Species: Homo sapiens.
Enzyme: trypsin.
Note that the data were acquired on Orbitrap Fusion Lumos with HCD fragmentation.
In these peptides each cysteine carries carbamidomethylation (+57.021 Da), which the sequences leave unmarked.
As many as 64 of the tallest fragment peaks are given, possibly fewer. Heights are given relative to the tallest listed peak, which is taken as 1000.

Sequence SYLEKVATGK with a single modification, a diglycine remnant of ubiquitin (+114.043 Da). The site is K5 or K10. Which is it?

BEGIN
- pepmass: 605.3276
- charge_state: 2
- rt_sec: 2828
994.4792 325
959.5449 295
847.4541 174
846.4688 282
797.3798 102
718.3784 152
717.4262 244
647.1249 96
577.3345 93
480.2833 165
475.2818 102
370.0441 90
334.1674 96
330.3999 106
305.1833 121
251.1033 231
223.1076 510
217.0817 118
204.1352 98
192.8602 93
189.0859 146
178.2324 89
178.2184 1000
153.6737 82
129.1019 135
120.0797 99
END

The site of modification is K5; the peptide is SYLEK(+114.04)VATGK. Placement on K5 fits y2 at 204.1352, y3 at 305.1833 and y5 at 475.2818; placement on K10 does not.

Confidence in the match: very high, 99%
Interpreted peaks: 204.1352 = y2 +GK, 305.1833 = y3 +T, 475.2818 = y5 +VA, 717.4262 = y6 +K(+114.04), 846.4688 = y7 +E, 959.5449 = y8 +L, 480.2833 = y8²⁺, 251.1033 = b2 +SY, 129.1019 = y1-H2O, 223.1076 = a2